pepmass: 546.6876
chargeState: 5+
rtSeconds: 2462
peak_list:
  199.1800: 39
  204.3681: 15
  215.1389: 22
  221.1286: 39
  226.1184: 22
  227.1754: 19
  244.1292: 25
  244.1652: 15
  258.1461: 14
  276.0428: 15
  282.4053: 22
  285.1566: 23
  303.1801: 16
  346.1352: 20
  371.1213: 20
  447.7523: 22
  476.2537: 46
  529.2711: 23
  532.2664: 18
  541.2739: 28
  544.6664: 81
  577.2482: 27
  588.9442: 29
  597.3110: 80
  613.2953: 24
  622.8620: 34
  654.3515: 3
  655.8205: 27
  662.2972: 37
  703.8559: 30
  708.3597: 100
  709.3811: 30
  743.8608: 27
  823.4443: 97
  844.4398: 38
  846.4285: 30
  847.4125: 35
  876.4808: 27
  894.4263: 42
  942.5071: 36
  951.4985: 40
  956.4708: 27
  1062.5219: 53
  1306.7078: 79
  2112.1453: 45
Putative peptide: DKNIGENGKPEQIIIEDKYEIQR
Match probability: 0.90
Runners-up: none
Theoretical neutral mass: 2728.4032 Da | Precursor mass error: -0.6 ppm | Explained intensity: 40% | Source protein: Genetic interactor of prohibitin 7, mitochondrial (CAALFM_C703880CA, A0A1D8PRH4) | Protein positions: 239-261 | Protein's organism: Candida albicans | Residues whose order the peaks leave open: D1-K2, N3-K9, P10-Q12, I15-E16, D17-K18, Y19-I21, Q22-R23
Peak identities: 226.1184 [b2-H2O]; 244.1292 [b2]; 285.1566 [int(NIG)]; 303.1801 [y2]; 476.2537 [y7²⁺]; 532.2664 [y8-NH3²⁺]; 597.3110 [y9²⁺]; 655.8205 [b12²⁺]; 703.8559 [b13-NH3²⁺]; 708.3597 [y5]; 942.5071 [y15-H2O²⁺]; 951.4985 [y7]; 956.4708 [b9]; 1062.5219 [y8-H2O]; 1306.7078 [y10]

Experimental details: This one is from Candida albicans. The study develops mass spectrometry and bioinformatics pipelines to detect low-level amino acid misincorporation across the Candida albicans proteome. It compares a wild-type strain with an engineered strain that misincorporates leucine at high levels at CUG codons. Each lysate was split into 8 gel fractions, and the fractions were reinjected using exclusion lists. The sample: strain: T0; genotype: wild type; material: cells; medium: YPD; time: exponential phase (OD 1.0-1.5). Protease: trypsin. Instrument used: Q Exactive.